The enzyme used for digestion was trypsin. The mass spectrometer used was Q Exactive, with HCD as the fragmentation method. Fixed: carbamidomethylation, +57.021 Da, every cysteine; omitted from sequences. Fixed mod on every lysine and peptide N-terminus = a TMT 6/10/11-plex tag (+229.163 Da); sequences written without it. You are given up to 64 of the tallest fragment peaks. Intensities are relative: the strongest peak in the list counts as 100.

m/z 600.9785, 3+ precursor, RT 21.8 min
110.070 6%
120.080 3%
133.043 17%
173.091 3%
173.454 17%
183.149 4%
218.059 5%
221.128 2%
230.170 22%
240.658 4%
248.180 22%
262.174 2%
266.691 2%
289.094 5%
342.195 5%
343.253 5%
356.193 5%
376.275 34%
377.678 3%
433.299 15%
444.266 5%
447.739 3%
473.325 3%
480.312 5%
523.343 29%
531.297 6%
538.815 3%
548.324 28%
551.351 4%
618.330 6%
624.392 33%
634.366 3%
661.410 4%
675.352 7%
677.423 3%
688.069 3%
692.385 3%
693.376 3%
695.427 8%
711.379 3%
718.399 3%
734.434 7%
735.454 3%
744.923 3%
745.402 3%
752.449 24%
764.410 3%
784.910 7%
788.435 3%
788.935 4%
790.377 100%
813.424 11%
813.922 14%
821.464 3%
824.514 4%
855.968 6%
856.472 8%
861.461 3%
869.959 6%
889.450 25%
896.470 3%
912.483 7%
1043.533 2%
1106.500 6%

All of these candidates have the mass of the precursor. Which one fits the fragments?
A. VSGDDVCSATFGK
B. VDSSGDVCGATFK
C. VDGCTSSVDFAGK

B.

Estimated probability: 99%
Interpreted peaks:
m/z 376.275: y1
m/z 523.343: y2
m/z 262.174: y2^2+
m/z 624.392: y3
m/z 695.427: y4
m/z 752.449: y5
m/z 912.483: y6
m/z 444.266: b2
m/z 531.297: b3
m/z 618.330: b4
m/z 675.352: b5
m/z 790.377: b6
m/z 889.450: b7
m/z 1106.500: b9
m/z 677.423: y4-H2O
m/z 734.434: y5-H2O
m/z 447.739: y6-H2O^2+
m/z 173.091: AT internal
m/z 218.059: CG internal
m/z 289.094: CGA internal
m/z 120.080: F immonium
m/z 133.043: C(cam) immonium
m/z 230.170: cleaved tag